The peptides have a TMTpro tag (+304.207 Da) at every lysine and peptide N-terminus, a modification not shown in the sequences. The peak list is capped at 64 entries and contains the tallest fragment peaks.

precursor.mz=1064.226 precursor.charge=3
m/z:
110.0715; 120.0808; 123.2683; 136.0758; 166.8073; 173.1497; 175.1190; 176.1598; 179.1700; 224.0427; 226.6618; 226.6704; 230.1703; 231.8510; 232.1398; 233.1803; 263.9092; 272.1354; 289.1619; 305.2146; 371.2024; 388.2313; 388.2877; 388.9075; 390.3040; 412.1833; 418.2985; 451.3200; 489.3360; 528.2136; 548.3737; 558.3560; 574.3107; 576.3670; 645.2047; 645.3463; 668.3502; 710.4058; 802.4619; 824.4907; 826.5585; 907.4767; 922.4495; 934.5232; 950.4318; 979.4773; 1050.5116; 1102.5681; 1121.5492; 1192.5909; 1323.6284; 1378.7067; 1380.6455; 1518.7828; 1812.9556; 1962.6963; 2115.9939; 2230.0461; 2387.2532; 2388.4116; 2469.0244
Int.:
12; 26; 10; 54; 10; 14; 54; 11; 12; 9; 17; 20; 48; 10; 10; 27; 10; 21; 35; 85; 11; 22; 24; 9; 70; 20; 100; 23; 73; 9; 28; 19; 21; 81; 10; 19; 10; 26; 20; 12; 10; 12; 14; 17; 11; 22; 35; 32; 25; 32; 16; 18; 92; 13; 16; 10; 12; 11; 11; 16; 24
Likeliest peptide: IASPEGQDYLKGMAAAGNYAWVNR
Confidence in the match: secure
Modifications: only the fixed ones
Chemical formula: C130[13C]14H222N34[15N]4O41S
Monoisotopic mass: 3189.6526 Da
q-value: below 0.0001
Taxon: Homo sapiens
Neutral mass: 3189.656 Da
Residues whose order the peaks leave open: P4-E5, G6-D8, Y9-L10, N18-Y19
Assignments: 136.0758 -> immonium Y | 175.1190 -> y1 | 272.1354 -> y2-NH3 | 289.1619 -> y2 | 305.2146 -> cleaved tag | 371.2024 -> y3-NH3 | 388.2313 -> y3 | 390.3040 -> a1 | 412.1833 -> PEGQ internal | 418.2985 -> b1 | 489.3360 -> b2 | 548.3737 -> a3 | 558.3560 -> b3-H2O | 574.3107 -> y4 | 576.3670 -> b3 | 645.3463 -> y5 | 802.4619 -> b5 | 922.4495 -> y7 | 934.5232 -> b12++ | 979.4773 -> y8 | 1050.5116 -> y9 | 1102.5681 -> b8 | 1121.5492 -> y10 | 1192.5909 -> y11 | 1323.6284 -> y12 | 1378.7067 -> b10 | 1380.6455 -> y13 | 1812.9556 -> y14

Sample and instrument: Taxon: Homo sapiens. Sample conditions: strain: LNCaP; material: nuclear lysate. Proteins were digested with trypsin. Mass spectrometer Orbitrap Exploris 480, fragmentation HCD.